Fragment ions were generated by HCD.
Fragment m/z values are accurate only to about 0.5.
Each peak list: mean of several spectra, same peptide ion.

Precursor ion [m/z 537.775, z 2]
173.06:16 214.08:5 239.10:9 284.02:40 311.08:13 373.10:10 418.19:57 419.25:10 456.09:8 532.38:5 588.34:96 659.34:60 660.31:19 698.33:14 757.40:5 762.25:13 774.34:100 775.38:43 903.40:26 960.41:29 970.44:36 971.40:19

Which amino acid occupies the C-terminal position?
K, that is, lysine.

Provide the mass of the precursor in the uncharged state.
1073.535 Da, calculated as (m/z − 1.00728) × 2.

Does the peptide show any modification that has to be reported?
Negative.

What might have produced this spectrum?
NGEDAGLSLAK [very strong]

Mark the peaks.
418.19 y4 | 588.34 y6 +GL | 659.34 y7 +A | 774.34 y8 +D | 903.40 y9 +E | 960.41 y10 +G | 757.40 y8-NH3 | 284.02 b3-NH3 | 419.25 y4 isotope | 660.31 y7 isotope | 775.38 y8 isotope